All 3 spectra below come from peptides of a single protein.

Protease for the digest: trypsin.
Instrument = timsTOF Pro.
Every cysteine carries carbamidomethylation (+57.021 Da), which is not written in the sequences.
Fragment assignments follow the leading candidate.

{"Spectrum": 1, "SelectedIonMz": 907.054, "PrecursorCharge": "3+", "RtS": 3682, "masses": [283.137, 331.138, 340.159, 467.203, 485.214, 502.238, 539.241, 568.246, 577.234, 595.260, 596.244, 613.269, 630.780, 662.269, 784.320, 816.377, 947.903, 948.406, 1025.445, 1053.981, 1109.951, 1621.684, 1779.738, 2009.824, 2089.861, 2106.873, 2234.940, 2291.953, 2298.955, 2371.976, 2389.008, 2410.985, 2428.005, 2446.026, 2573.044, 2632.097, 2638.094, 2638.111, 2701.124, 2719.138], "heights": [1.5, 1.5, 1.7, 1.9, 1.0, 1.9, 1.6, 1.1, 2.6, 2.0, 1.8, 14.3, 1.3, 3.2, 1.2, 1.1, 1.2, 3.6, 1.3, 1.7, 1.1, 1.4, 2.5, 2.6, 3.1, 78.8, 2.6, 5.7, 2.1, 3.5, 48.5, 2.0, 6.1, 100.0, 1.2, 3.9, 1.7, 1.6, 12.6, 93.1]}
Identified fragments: 539.241 = y4, 784.320 = y6, 662.269 = y10++, 947.903 = y16++, 2009.824 = y17, 2106.873 = y18, 2234.940 = y19, 2291.953 = y20, 2389.008 = y21, 2446.026 = y22, 2632.097 = y23, 331.138 = b3, 485.214 = b5, 613.269 = b6, 2573.044 = b23, 2089.861 = y18-NH3, 2371.976 = y21-NH3, 2428.005 = y22-H2O, 467.203 = b5-H2O, 595.260 = b6-H2O, 596.244 = b6-NH3, 2719.138 = parent, 283.137 = PGQ internal, 340.159 = GPGQ internal
Proposed sequence: SWGPGQPDNTGGIEHCLEMNYNDK
Confidence: 0.99

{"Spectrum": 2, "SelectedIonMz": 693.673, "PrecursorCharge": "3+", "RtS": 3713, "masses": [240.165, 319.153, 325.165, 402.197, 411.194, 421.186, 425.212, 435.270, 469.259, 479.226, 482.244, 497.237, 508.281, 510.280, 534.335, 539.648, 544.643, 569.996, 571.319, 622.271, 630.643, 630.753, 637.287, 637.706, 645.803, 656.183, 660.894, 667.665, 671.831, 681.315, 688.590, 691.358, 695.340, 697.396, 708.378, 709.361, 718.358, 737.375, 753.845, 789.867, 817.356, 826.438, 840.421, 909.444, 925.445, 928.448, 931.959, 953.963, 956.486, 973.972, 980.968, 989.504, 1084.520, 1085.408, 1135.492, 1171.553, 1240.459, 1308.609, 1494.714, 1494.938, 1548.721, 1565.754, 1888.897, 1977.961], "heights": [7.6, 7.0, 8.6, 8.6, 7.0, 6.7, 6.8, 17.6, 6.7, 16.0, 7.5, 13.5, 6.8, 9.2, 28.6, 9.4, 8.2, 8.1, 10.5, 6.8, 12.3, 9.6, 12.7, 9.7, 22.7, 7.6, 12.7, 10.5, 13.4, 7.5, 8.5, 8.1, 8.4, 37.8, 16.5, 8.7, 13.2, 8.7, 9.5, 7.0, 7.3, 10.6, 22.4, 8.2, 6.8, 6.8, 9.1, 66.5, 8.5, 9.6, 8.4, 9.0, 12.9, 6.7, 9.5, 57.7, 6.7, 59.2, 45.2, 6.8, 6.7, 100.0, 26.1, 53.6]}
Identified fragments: 435.270 = y3, 534.335 = y4, 697.396 = y5, 826.438 = y6, 1084.520 = y8, 1171.553 = y9, 1308.609 = y10, 1494.714 = y12, 1565.754 = y13, 925.445 = y16++, 953.963 = y17++, 1977.961 = y18, 645.803 = y10-H2O++, 695.340 = y11-H2O++, 1548.721 = y13-NH3, 1888.897 = y17-H2O, 980.968 = y18-NH3++, 497.237 = b6-NH3, 411.194 = SVHS internal
Proposed sequence: TAGGNLASVHSEEEYVFLR
Confidence: 0.99

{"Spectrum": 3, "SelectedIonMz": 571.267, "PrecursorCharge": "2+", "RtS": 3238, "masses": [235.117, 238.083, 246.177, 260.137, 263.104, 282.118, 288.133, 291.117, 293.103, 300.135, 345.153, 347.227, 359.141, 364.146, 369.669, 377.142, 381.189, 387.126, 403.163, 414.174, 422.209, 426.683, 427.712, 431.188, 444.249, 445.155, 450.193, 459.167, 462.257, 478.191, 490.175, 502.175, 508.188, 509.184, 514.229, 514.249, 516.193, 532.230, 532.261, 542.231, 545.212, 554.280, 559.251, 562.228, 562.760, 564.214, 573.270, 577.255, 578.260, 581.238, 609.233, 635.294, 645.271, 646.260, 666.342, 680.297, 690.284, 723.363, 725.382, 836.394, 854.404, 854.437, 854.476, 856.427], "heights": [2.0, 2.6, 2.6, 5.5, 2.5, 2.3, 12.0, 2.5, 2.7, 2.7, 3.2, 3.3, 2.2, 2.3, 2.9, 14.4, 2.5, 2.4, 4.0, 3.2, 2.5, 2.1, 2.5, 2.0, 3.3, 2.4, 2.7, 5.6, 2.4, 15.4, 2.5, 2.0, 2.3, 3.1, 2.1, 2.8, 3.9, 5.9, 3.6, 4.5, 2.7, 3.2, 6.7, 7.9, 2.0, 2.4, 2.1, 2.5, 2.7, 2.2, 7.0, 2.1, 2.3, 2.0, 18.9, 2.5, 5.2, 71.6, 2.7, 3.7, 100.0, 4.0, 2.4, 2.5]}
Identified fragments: 246.177 = y2, 347.227 = y3, 462.257 = y4, 666.342 = y6, 723.363 = y7, 854.404 = y8, 288.133 = b2, 444.249 = y4-H2O, 836.394 = y8-H2O, 260.137 = a2, 562.760 = parent-NH3++, 364.146 = FDT internal, 377.142 = GGFD internal
Proposed sequence: TWMGGFDTVK
Confidence: 0.99

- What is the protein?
  Galactose-specific lectin nattectin-like (LOC116046602, A0A8C9Z6A3, Sander lucioperca).

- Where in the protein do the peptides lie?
  TAGGNLASVHSEEEYVFLR (72-90), TWMGGFDTVK (103-112), SWGPGQPDNTGGIEHCLEMNYNDK (128-151).

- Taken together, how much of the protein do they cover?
  Covered residues: 53/169 (31%).